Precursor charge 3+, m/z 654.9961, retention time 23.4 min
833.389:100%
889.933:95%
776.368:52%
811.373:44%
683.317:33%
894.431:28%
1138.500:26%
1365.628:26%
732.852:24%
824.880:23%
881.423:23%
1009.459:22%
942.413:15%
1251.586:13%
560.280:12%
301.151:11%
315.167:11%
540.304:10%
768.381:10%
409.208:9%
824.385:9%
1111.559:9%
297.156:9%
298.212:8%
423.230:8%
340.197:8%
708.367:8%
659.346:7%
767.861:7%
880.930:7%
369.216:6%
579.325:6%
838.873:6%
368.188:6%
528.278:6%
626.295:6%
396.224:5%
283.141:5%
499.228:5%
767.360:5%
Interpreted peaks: 833.389 y14++, 889.933 y15++, 776.368 y13++, 683.317 y11++, 894.431 y7+, 1138.500 y9+, 1365.628 y11+, 732.852 y12++, 824.880 y14-NH3++, 881.423 y15-NH3++, 1009.459 y8+, 1251.586 y10+, 301.151 NSV internal, 315.167 INS internal, 824.385 y14-H2O++, 297.156 INS-H2O internal, 298.212 b3+, 708.367 y5+, 767.861 y13-NH3++, 880.930 y15-H2O++, 579.325 y4+, 626.295 y10++, 283.141 NSV-H2O internal, 767.360 y13-H2O++
Best candidate: AIINSVNLEDGEERFEK
Certainty: 0.99
Close rivals: none in contention
Mods: none; Molecular formula: C84H135N23O31; Mass error: -1.5 ppm; Source protein: Methionine synthase (metH, Q1DAW7); Taxon: Myxococcus xanthus; Residues whose order the peaks leave open: A1-I2, G11-E12, R14-K17

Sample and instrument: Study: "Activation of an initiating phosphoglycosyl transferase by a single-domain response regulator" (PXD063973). Species sampled: Myxococcus xanthus DK 1622. The sample: strain: DK1622 background; material: cells. Proteolysis was carried out with trypsin. These are HCD spectra acquired on Orbitrap Exploris 480.